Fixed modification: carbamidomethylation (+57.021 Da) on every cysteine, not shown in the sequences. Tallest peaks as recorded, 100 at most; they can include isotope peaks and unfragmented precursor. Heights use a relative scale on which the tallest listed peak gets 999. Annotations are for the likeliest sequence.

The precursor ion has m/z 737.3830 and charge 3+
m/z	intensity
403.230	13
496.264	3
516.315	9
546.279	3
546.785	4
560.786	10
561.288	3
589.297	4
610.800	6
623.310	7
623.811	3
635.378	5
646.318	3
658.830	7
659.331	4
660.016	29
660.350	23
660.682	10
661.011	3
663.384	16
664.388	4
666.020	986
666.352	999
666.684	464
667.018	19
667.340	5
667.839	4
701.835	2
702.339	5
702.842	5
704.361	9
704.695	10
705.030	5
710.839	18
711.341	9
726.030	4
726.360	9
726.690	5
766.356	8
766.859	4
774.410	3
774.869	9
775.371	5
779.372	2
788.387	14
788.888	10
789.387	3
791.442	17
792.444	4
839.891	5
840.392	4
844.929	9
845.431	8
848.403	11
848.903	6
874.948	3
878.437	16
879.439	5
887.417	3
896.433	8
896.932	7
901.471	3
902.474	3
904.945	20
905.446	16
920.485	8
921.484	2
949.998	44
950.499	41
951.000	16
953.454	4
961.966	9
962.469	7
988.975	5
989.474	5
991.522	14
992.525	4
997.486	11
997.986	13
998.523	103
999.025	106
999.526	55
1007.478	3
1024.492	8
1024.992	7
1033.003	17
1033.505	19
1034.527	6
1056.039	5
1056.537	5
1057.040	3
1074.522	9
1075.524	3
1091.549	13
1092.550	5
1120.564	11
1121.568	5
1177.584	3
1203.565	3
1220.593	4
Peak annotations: 623.310: y11++; 623.811: y11++ 13C; 635.378: b6; 658.830: y12++; 659.331: y12++ 13C; 666.020: y19+++; 666.352: y19+++ 13C; 666.684: y19+++ 13C2; 667.018: y19+++ 13C3; 702.339: y13++; 702.842: y13++ 13C; 704.361: y20+++; 704.695: y20+++ 13C; 705.030: y20+++ 13C2; 774.410: y6; 779.372: y15-H2O++; 788.387: y15++; 788.888: y15++ 13C; 789.387: y15++ 13C2; 844.929: y16++; 845.431: y16++ 13C; 901.471: y17++; 949.998: y18++; 950.499: y18++ 13C; 951.000: y18++ 13C2; 998.523: y19++; 999.025: y19++ 13C; 999.526: y19++ 13C2; 1056.039: y20++; 1056.537: y20++ 13C; 1057.040: y20++ 13C2
Plausible peptides:
* VDPPILTASAPEGTSELFHTK	tentative
Neutral mass: 2209.127 Da

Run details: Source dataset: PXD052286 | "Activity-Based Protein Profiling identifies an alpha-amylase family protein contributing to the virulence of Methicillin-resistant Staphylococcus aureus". In terms of species, the sample is from Staphylococcus aureus. The sample: strain: USA300 JE2; material: cells; medium: tryptic soy agar with 100 mM MgCl2; time: 24 h growth; extract: streptavidin enrichment of probe-labelled proteins. Protein digestion was performed with trypsin. Peptides were fragmented with CID and the spectra were recorded on LTQ Orbitrap.